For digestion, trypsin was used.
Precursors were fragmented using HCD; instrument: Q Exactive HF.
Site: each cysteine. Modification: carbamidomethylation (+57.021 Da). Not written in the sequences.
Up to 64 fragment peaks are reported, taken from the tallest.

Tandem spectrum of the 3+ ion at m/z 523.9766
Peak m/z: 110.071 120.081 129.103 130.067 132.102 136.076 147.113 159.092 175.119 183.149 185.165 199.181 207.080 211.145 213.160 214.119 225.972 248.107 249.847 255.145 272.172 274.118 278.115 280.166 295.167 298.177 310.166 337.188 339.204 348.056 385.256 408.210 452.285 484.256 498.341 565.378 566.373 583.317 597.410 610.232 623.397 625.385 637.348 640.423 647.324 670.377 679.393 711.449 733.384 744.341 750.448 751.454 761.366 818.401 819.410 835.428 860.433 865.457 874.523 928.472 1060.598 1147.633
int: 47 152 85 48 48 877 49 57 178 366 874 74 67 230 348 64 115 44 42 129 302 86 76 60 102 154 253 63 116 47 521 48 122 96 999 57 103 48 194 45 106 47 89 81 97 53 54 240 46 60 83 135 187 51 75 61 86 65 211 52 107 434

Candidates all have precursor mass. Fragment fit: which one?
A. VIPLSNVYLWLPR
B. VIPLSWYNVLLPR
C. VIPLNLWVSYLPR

(B)
Matched b and y ions by option: 7 for A, 11 for B and 6 for C.

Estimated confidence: 99%
Assignments:
136.076  immonium Y
159.092  immonium W
175.119  y1
183.149  internal IP-CO
185.165  a2
211.145  internal IP
213.160  b2
214.119  internal NV
255.145  y2-NH3
272.172  y2
274.118  internal SW
278.115  internal YN
280.166  internal PLS-H2O
298.177  internal PLS
385.256  y3
484.256  internal PLSW
498.341  y4
597.410  y5
647.324  internal PLSWY
670.377  y11-H2O++
679.393  y11++
711.449  y6
761.366  internal PLSWYN
874.523  y7
1060.598  y8
1147.633  y9